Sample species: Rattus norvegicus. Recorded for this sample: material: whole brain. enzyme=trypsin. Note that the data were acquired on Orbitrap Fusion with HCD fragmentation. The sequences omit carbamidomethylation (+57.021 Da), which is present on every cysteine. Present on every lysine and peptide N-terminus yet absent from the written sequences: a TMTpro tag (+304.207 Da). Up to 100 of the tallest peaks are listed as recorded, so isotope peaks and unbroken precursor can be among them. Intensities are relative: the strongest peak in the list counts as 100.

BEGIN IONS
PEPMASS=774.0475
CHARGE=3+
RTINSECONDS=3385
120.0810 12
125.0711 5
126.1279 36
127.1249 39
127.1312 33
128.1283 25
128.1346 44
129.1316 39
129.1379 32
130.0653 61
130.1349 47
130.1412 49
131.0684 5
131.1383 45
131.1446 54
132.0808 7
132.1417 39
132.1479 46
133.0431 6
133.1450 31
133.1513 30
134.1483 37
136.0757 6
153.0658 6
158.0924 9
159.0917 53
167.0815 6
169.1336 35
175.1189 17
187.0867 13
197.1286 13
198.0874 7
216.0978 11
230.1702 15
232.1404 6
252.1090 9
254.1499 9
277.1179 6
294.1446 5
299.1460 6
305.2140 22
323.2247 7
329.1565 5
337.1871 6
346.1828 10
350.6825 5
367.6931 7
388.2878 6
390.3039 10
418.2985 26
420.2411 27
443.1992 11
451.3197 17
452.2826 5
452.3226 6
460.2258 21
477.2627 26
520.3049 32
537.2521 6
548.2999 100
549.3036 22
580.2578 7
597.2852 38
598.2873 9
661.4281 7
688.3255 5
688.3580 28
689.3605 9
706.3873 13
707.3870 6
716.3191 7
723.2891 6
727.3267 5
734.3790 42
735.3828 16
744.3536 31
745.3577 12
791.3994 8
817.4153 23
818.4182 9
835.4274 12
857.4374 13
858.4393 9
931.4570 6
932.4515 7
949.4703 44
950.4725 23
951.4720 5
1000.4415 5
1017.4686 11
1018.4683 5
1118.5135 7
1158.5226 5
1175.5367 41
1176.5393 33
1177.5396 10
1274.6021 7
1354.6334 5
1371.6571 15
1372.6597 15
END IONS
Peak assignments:
mz,ion
548.2999,b3
131.1446,tag reporter
159.0917,immonium W
130.1412,tag reporter
130.1349,tag reporter
132.1479,tag reporter
131.1383,tag reporter
128.1346,tag reporter
949.4703,b6
734.3790,b4
1175.5367,y10
127.1249,tag reporter
129.1316,tag reporter
132.1417,tag reporter
597.2852,y5
134.1483,tag reporter
126.1279,tag reporter
169.1336,int PV-28
1176.5393,y10 M+1
127.1312,tag reporter
129.1379,tag reporter
520.3049,a3
133.1450,tag reporter
744.3536,y6
133.1513,tag reporter
420.2411,b1
477.2627,b2
128.1283,tag reporter
950.4725,b6 M+1
817.4153,b5-18
549.3036,b3 M+1
305.2140,tag ion
460.2258,y4
175.1189,y1
735.3828,b4 M+1
1371.6571,y12
1372.6597,y12 M+1
706.3873,a4
197.1286,int PV
857.4374,y7
745.3577,y6 M+1
835.4274,b5
120.0810,immonium F
1017.4686,y8
443.1992,y4-17
216.0978,int TN
1177.5396,y10 M+2
346.1828,y3
158.0924,y1-17
252.1090,int HN
858.4393,y7 M+1
818.4182,b5-18 M+1
254.1499,int PVG
598.2873,y5 M+1
932.4515,b6-17
1118.5135,y9
580.2578,y5-17
198.0874,int TN-18
1274.6021,y11
299.1460,y5^2
232.1404,y2
707.3870,a4 M+1
931.4570,b6-18
133.0431,immonium C(cam)
727.3267,y6-17
951.4720,b6 M+2
329.1565,y3-17
1354.6334,y12-17
1018.4683,y8 M+1
1000.4415,y8-17
Match: DGAWTNPVGTCLFHNNGR (99%)
Mods: only the fixed ones; Calculated mass: 2319.1139 Da; Neutral mass: 2319.121 Da; Order not shown by the fragments: none